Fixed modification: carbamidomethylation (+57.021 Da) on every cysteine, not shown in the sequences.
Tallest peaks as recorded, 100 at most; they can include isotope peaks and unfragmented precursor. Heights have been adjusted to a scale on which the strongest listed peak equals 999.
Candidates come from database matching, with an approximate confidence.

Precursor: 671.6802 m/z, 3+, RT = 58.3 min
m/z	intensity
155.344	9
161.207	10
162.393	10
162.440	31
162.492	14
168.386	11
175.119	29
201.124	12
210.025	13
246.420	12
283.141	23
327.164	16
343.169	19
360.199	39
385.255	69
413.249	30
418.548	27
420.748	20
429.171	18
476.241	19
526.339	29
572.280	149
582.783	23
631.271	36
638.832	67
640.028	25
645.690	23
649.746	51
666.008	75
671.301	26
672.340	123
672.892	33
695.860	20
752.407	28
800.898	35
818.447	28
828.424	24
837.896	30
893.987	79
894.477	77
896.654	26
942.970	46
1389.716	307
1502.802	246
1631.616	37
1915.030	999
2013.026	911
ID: KGNIILLPDRGPS(+79.97)PDNAR
Confidence in the match: 0.99
Elemental formula: C83H142N27O29P | Calculated monoisotopic mass: 2012.0204 Da | Precursor mass error: -0.8 ppm | Explained intensity: 53% | Precursor neutral mass: 2012.019 Da | Order not fixed by the main ion series: G2-I4, P8-S13, P14-D15, N16-A17
Assigned peaks: 175.119 = y(1) | 360.199 = y(3) | 572.280 = y(5) | 631.271 = y(11)++ | 800.898 = y(14)++ | 942.970 = y(17)++ | 413.249 = b(4) | 526.339 = b(5) | 476.241 = y(9)-H3PO4++ | 1389.716 = y(13)-H3PO4 | 1502.802 = y(14)-H3PO4 | 893.987 = y(17)-H3PO4++ | 283.141 = b(3)-NH3 | 385.255 = a(4) | 666.008 = p-NH3+++ | 2013.026 = p

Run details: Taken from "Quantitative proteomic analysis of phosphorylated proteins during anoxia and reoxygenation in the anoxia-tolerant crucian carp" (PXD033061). Sample from Carassius carassius. Recorded for this sample: material: brain; extract: phosphopeptides (TiO2 enrichment). Proteins were digested with trypsin. The mass spectrometer used for acquisition was Q Exactive.